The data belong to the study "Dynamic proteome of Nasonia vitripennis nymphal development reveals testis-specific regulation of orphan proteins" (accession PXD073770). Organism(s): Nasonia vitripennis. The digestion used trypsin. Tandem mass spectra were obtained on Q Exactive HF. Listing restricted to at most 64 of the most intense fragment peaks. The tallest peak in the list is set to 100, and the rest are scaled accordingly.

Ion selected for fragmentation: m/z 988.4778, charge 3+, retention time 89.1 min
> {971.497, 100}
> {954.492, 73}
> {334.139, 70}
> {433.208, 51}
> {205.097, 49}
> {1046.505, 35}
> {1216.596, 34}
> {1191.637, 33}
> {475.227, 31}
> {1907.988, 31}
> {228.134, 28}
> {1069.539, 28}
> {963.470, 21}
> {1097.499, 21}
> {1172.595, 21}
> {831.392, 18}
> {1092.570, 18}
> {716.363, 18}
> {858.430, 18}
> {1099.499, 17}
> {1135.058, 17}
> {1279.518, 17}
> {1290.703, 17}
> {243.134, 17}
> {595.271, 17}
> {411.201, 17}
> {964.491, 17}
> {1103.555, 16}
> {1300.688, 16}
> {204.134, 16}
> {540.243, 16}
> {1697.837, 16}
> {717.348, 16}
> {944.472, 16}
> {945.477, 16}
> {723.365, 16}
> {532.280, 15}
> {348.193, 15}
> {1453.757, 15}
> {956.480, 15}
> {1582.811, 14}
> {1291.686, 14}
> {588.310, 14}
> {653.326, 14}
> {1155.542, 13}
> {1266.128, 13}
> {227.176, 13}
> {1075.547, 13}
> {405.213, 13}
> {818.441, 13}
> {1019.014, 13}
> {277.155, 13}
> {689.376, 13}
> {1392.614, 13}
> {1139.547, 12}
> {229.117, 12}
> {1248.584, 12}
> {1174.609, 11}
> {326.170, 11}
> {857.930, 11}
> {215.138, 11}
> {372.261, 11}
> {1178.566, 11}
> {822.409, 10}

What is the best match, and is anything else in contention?
GFEVVYMTEPIDEYVVQQLKEFDGK (0.90)

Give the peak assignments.
y2 204.134
y5 595.271
y6 723.365
y9 1092.570
y10 1191.637
y11 1290.703
y12 1453.757
y13 1582.811
y14 1697.837
y16 1907.988
y16++ 954.492
y17++ 1019.014
y18++ 1069.539
y19++ 1135.058
y20++ 1216.596
y21++ 1266.128
b2 205.097
b3 334.139
b4 433.208
b5 532.280
y7-H2O 818.441
y9-NH3 1075.547
y10-NH3 1174.609
y16-H2O++ 945.477
b11-H2O 1248.584
a4 405.213
VQ internal 228.134
EV internal 229.117
PID internal 326.170
PIDEYV internal 717.348